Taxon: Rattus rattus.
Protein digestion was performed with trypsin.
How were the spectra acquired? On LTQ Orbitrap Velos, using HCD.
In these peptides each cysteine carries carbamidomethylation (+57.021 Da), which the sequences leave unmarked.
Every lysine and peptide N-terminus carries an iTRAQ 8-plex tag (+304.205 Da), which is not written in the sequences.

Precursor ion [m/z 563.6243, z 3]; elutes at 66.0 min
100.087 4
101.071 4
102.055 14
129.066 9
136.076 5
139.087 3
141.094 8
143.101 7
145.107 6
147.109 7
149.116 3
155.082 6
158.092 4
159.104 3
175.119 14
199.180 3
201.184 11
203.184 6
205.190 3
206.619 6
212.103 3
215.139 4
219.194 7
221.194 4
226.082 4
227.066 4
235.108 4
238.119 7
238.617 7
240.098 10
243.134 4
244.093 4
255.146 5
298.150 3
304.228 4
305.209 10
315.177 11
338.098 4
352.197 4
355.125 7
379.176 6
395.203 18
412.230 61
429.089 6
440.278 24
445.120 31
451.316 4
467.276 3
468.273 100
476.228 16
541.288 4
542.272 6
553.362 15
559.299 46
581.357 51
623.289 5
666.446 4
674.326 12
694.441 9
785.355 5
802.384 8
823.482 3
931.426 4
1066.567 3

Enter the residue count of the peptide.
11 residues.

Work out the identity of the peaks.
175.119: y1; 379.176: y3; 476.228: y4; 238.617: y4²⁺; 623.289: y5; 468.273: b1; 581.357: b2; 694.441: b3; 823.482: b4; 1066.567: b6; 158.092: y1-NH3; 315.177: y3-CH4SO; 412.230: y4-CH4SO; 206.619: y4-CH4SO²⁺; 559.299: y5-CH4SO; 674.326: y6-CH4SO; 802.384: y7-CH4SO; 931.426: y8-CH4SO; 440.278: a1; 553.362: a2; 666.446: a3; 101.071: immonium Q; 102.055: immonium E; 136.076: immonium Y; 305.209: whole tag

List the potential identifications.
* YLLEQDFPGM[+15.9949]R, probability 99%

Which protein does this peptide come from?
EH domain-containing protein 3 (Ehd3, Q8R491, Rattus norvegicus), residues 77 to 87; number of other genes with the same peptide: 1.